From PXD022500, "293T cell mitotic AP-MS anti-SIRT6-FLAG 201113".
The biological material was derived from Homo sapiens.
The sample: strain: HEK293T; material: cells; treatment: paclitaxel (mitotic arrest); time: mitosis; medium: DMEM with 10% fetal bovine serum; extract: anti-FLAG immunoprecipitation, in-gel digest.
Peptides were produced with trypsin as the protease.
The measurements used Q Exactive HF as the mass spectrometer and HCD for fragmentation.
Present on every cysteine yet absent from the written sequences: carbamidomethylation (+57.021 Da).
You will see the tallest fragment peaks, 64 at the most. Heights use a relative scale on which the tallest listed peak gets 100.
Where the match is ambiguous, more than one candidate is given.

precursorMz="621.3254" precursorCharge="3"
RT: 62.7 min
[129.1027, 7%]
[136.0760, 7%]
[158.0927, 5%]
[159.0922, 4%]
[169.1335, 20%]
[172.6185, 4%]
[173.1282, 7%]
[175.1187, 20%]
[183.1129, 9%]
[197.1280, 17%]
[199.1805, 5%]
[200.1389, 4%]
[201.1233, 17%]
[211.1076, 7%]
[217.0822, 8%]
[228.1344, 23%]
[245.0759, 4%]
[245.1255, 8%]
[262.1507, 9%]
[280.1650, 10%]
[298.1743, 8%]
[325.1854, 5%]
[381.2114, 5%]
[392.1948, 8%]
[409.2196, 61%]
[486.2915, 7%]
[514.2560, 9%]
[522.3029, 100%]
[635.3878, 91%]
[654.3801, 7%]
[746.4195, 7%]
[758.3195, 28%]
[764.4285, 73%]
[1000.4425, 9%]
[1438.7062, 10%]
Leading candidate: LNPVTTDEDLEIIFSR
ID confidence: firm
Elemental formula: C82H132N20O29 | Intensity explained: 85% | Bonds covered: 9 of 15 | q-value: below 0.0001 | Protein: Peptidyl-prolyl cis-trans isomerase-like 4 (PPIL4, Q8WUA2) | Location: 247-262 | Precursor neutral mass: 1860.954 Da | Order not fixed by the main ion series: L1-N2, T5-L10
Annotated peaks:
[129.1027, 7%] "unassigned"
[136.0760, 7%] "unassigned"
[158.0927, 5%] "y_1-NH3"
[159.0922, 4%] "unassigned"
[169.1335, 20%] "internal-PV-CO"
[172.6185, 4%] "unassigned"
[173.1282, 7%] "internal-VT-CO"
[175.1187, 20%] "y_1"
[183.1129, 9%] "internal-VT-H2O"
[197.1280, 17%] "internal-PV"
[199.1805, 5%] "unassigned"
[200.1389, 4%] "a_2"
[201.1233, 17%] "internal-VT"
[211.1076, 7%] "b_2-NH3"
[217.0822, 8%] "internal-TD"
[228.1344, 23%] "b_2"
[245.0759, 4%] "internal-DE"
[245.1255, 8%] "y_2-NH3"
[262.1507, 9%] "y_2"
[280.1650, 10%] "internal-PVT-H2O"
[298.1743, 8%] "internal-PVT"
[325.1854, 5%] "b_3"
[381.2114, 5%] "unassigned"
[392.1948, 8%] "y_3-NH3"
[409.2196, 61%] "y_3"
[486.2915, 7%] "unassigned"
[514.2560, 9%] "unassigned"
[522.3029, 100%] "y_4"
[635.3878, 91%] "y_5"
[654.3801, 7%] "unassigned"
[746.4195, 7%] "y_6-H2O"
[758.3195, 28%] "unassigned"
[764.4285, 73%] "y_6"
[1000.4425, 9%] "unassigned"
[1438.7062, 10%] "y_12"